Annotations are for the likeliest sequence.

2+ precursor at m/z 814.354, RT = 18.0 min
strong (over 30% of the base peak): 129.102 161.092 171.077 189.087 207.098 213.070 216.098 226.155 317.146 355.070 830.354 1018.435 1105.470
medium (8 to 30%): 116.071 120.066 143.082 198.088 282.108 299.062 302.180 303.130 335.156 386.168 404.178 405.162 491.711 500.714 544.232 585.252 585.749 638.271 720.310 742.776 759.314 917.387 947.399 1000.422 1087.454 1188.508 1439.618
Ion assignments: 120.066 is y1 +T, 207.098 is y2 +S, 335.156 is y3 +Q, 1439.618 is y14, 720.310 is y14(2+), 189.087 is b2 +ST, 947.399 is b9, 1018.435 is b10 +A, 1105.470 is b11 +S, 317.146 is y3-H2O, 404.178 is y4-H2O, 405.162 is y4-NH3, 171.077 is b2-H2O, 1000.422 is b10-H2O, 500.714 is b10-H2O(2+), 1087.454 is b11-H2O, 544.232 is b11-H2O(2+), 1188.508 is b12-H2O, 638.271 is b13-H2O(2+), 161.092 is a2, 198.088 is int(SQ-H2O), 216.098 is int(SQ), 226.155 is int(PK), 303.130 is int(SQS), 585.252 is int(PKEDD)
Proposed sequence: STPKEDDSSASTSQST - strong
Mods: none | Elemental formula: C62H102N18O33 | Calculated monoisotopic mass: 1626.6857 Da | Intensity explained: 66% | Protein: Eukaryotic translation initiation factor 4B (EIF4B, P23588) | Species: Homo sapiens | Neutral mass: 1626.693 Da

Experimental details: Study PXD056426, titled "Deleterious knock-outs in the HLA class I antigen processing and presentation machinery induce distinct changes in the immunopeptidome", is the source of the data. The sample analysed here came from Homo sapiens. Recorded for this sample: strain: HAP1; material: cultured cells; extract: HLA class I immunopeptides (W6/32 immunoprecipitation). No protease was used to prepare these peptides. Peptides were fragmented with HCD and the spectra were recorded on Q Exactive HF.